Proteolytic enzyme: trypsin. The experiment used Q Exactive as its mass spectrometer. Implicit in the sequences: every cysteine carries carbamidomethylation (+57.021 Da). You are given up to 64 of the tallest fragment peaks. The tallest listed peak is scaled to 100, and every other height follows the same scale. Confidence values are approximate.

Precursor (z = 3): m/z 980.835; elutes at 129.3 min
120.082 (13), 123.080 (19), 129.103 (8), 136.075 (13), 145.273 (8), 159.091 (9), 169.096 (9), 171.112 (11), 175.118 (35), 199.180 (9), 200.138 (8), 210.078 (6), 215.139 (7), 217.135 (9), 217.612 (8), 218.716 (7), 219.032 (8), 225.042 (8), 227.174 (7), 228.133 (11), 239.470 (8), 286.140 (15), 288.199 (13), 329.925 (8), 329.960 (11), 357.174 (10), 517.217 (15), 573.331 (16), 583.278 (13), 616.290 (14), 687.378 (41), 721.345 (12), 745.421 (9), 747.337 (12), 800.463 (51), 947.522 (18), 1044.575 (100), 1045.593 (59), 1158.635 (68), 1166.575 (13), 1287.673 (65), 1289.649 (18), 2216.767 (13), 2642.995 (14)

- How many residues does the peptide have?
  Length: 26 residues.

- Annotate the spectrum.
  y1 at 175.118, y2 at 288.199, y5 at 573.331, y6 at 687.378, y7 at 800.463, y8 at 947.522, y9 at 1044.575, y10 at 1158.635, y11 at 1287.673, b2 at 171.112, b3 at 286.140, b6 at 583.278, b11 at 1166.575, b13²⁺ at 721.345, int PA at 169.096, int VQ-CO at 200.138, int VQ at 228.133, int IEN at 357.174, immonium F at 120.082, immonium Y at 136.075

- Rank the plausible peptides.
  LGDPAEYAHLVQM[Oxidation]VIENPFLNGEVIR (secure, 99%)

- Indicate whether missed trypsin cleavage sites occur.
  Zero.

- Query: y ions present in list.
  y1, y2, y5, y6, y7, y8, y9, y10 and y11.